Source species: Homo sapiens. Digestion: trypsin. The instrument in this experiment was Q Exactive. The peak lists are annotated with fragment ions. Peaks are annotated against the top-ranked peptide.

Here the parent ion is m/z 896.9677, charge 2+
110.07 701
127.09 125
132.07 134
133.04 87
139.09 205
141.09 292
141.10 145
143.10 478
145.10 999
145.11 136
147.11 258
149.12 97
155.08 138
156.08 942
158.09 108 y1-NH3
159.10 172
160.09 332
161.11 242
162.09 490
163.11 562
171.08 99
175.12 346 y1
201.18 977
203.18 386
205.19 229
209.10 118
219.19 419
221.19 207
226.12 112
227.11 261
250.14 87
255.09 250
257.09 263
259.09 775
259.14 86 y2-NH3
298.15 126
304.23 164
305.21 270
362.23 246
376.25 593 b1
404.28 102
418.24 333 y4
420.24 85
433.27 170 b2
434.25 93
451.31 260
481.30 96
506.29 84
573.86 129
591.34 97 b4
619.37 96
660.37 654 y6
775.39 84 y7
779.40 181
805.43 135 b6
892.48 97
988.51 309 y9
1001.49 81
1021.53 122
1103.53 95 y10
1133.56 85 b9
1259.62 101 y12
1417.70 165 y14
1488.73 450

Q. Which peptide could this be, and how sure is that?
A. [+304.2054]-AGTGVDNVDLEAATR, probability 0.99

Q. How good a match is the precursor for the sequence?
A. The expected m/z is 896.9708, making the error -3.4 ppm.

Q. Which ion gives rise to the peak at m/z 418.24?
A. Identity of m/z 418.24: y4 - the last 4 residues (AATR), charge 1+.

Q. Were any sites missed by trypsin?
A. None present.

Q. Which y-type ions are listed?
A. y1, y4, y6, y7, y9, y10, y12 and y14.